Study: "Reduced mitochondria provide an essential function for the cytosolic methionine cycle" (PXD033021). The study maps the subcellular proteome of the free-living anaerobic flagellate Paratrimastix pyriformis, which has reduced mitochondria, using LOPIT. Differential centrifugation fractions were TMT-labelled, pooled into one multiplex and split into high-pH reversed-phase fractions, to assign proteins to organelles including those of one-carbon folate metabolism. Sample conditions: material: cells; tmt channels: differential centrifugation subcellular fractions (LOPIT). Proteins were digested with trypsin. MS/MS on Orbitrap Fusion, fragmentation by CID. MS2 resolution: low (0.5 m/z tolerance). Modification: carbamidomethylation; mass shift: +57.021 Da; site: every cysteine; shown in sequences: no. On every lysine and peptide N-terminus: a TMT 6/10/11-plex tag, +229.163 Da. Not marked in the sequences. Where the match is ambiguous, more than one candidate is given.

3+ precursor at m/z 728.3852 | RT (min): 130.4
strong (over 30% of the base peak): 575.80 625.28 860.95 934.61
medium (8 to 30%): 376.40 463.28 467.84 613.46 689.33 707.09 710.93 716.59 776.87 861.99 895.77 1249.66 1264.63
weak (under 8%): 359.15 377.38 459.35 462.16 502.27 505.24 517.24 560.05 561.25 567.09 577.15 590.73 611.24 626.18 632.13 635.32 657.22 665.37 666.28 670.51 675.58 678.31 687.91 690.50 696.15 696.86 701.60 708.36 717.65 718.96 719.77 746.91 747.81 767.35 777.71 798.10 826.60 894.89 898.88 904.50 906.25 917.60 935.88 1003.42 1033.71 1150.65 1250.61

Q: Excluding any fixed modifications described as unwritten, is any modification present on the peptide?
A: Modified: yes (oxidation on M7).

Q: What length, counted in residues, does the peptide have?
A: 14 residues long.

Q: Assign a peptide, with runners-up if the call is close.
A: AEMQWQM(+15.99)VPFNLSK, probability 0.99

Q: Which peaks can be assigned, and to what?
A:
376.40,y1
463.28,y2
934.61,y6
467.84,y6²⁺
1033.71,y7
561.25,b3
689.33,b4
1003.42,b6
1150.65,b7
575.80,b7²⁺
1249.66,b8
625.28,b8²⁺
860.95,b12²⁺
904.50,b13²⁺
917.60,y6-NH3
895.77,b13-H2O²⁺
377.38,y1+i
1250.61,b8+i

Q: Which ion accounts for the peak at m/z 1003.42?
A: m/z: 1003.42 | Ion: b6 | Description: the first 6 residues (AEMQWQ), charge 1+

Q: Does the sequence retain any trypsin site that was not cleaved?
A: Missed cleavages: none.

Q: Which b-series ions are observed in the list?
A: b3, b4, b6, b7, b8, b12 and b13.